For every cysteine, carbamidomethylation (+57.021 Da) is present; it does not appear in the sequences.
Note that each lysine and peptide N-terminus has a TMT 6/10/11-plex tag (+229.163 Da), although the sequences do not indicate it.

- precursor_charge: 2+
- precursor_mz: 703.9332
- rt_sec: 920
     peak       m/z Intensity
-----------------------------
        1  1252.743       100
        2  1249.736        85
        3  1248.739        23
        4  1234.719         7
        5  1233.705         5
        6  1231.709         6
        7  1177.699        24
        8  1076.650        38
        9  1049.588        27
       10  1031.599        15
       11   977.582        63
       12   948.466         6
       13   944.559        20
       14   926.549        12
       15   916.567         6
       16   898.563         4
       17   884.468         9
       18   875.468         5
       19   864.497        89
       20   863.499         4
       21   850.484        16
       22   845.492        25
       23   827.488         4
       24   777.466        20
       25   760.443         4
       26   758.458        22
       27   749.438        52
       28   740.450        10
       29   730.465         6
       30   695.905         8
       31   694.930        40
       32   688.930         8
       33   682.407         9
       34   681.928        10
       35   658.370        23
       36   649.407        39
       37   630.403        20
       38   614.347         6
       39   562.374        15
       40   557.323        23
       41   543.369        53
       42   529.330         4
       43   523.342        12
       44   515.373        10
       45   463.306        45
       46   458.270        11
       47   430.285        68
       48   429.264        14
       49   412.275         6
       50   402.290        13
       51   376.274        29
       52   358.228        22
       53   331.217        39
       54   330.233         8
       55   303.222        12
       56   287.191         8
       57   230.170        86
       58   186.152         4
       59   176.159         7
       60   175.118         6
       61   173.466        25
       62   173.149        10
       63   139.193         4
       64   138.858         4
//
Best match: TVISQSVSK (prob. 0.99)
PTMs: only the fixed ones
Theoretical neutral mass: 1405.8546 Da
Precursor error: -2.0 ppm
Matched intensity: 57%
Backbone bonds with an ion: 8 of 8
Source protein: V-type proton ATPase catalytic subunit A (CTHT_0027860, G0S792)
Neutral mass: 1405.852 Da
Identified fragments: 864.497: y6, 230.170: intact tag, 430.285: b2, 977.582: y7, 543.369: b3, 463.306: y2, 694.930: precursor-H2O^2+, 331.217: b1, 649.407: y4, 1076.650: y8, 376.274: y1, 845.492: b6, 758.458: b5, 777.466: y5, 630.403: b4, 944.559: b7, 562.374: y3, 1031.599: b8, 402.290: a2, 926.549: b7-H2O, 303.222: a1, 515.373: a3, 740.450: b5-H2O, 412.275: b2-H2O, 916.567: a7, 730.465: a5, 827.488: b6-H2O, 760.443: y5-NH3
Likely also present: QAQTPEFK, 2+, precursor 703.91. Ions: 429.264: b2, 523.342: y2, 557.323: b3, 658.370: b4, 749.438: y4, 850.484: y5, 884.468: b6, 1049.588: y7

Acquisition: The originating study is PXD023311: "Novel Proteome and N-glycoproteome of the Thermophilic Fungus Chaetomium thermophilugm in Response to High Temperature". Material from Thermochaetoides thermophila was analysed. Conditions of this sample: strain: CGMCC 3.17990; material: mycelium; medium: CCM medium; time: 3 days growth; temperature: 30, 50 and 55 °C mixed in one TMT set; fraction: 1. Cleaved with trypsin. Fragmentation was carried out by HCD, with Q Exactive Plus as the instrument.